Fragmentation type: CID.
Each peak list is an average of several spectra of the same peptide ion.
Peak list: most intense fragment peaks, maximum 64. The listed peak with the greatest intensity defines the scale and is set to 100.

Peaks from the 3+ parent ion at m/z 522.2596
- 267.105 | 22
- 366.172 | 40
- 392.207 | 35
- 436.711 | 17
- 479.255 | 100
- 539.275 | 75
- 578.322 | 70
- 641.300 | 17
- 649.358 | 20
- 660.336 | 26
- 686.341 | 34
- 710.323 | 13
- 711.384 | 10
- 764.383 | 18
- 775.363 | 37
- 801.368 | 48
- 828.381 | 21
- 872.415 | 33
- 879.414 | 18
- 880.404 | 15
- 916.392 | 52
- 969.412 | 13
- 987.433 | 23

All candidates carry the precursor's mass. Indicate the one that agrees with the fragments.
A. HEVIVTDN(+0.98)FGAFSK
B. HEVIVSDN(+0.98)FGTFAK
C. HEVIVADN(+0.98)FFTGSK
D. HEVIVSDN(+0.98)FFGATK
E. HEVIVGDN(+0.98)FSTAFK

Answer C: HEVIVADN(+0.98)FFTGSK.

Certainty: 0.99
Interpreted peaks: 267.105 is b2 | 366.172 is b3 | 392.207 is y4 | 479.255 is b4 | 539.275 is y5 | 578.322 is b5 | 649.358 is b6 | 686.341 is y6 | 764.383 is b7 | 801.368 is y7 | 879.414 is b8 | 880.404 is b8 isotope | 916.392 is y8 | 969.412 is y9-H2O | 987.433 is y9